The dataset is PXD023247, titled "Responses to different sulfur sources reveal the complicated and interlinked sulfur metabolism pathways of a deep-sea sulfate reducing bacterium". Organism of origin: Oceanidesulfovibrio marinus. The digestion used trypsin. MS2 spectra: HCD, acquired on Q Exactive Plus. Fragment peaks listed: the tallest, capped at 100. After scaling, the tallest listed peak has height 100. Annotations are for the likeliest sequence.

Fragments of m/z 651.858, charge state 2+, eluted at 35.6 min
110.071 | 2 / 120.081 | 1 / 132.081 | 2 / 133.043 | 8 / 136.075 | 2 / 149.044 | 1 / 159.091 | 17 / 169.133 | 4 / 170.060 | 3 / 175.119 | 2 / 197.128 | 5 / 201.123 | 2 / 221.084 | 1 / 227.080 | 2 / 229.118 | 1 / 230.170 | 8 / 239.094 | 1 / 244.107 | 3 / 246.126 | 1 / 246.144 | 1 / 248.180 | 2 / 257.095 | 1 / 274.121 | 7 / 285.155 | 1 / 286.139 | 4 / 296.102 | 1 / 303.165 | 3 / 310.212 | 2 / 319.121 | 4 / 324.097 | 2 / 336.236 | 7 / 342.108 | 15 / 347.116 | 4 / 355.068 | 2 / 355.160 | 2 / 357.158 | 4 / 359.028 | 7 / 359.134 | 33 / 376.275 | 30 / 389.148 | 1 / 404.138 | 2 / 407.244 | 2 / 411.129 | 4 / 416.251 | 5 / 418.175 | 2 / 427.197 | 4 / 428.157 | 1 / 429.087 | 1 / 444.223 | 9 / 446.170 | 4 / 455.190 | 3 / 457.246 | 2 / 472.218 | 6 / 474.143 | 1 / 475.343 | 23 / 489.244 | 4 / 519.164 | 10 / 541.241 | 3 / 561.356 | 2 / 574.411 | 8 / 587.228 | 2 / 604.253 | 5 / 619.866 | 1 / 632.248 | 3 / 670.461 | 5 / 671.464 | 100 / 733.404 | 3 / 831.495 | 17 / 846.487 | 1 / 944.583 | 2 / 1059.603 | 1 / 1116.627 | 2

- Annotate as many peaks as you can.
  133.04 is immonium C(cam), 159.09 is immonium W, 169.13 is int(PV-CO), 197.13 is int(PV), 201.12 is int(DL-CO), 229.12 is int(DL), 230.17 is intact tag, 244.11 is b2, 246.13 is int(LC(+57.02)-CO), 274.12 is int(LC(+57.02)), 286.14 is int(GDL), 336.24 is y4(2+), 357.16 is int(C(+57.02)PV), 359.13 is b3, 376.28 is y1, 389.15 is int(DLC(+57.02)), 416.25 is y5(2+), 444.22 is a4, 446.17 is int(GDLC(+57.02)), 472.22 is b4, 475.34 is y2, 574.41 is y3, 604.25 is a5, 632.25 is b5, 671.46 is y4, 831.50 is y5, 944.58 is y6, 1059.60 is y7, 1116.63 is y8

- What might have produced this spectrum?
  WGDLC(+57.02)PVVK(+229.16)
Chance of being right: 99%